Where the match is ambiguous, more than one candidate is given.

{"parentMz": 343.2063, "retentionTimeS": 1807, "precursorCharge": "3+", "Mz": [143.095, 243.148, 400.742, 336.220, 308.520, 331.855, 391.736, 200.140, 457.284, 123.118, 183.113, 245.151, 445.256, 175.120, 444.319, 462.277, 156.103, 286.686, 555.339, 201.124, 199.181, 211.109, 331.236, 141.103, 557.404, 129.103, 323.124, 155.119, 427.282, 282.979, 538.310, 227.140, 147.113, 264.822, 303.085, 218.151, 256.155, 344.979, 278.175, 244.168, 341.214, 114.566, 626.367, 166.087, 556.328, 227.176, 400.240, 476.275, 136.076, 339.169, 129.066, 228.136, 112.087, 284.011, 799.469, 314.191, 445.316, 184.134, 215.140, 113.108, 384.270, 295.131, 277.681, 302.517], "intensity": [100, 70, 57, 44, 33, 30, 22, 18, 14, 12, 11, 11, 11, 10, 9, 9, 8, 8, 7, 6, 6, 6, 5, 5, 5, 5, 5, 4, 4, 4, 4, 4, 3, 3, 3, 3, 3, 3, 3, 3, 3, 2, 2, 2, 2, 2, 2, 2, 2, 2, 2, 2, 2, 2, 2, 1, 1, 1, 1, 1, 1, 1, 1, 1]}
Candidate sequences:
1. NLEVQLRR: 0.99
Modifications: none | Chemical formula: C43H78N16O13 | Calculated mass: 1026.5934 Da | Error: +3.5 ppm | Bonds covered: 5 of 7 | Protein match: Intraflagellar transport protein 81 homolog (IFT81, Q8WYA0) | Protein's organism: Homo sapiens | Neutral mass: 1026.597 Da
Ion assignments: y(6)++ 400.742 | y(5)++ 336.220 | y(6)-H2O++ 391.736 | a(2) 200.140 | y(7)++ 457.284 | y(1) 175.120 | y(4)++ 286.686 | y(4)-NH3 555.339 | b(2)-NH3 211.109 | y(3)-NH3 427.282 | y(4)-NH3++ 278.175 | b(3)-H2O 339.169 | b(2) 228.136 | Imm-R-NH3 112.087

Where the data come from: The analysed material came from Homo sapiens. enzyme=trypsin. Fragment ions were generated by HCD.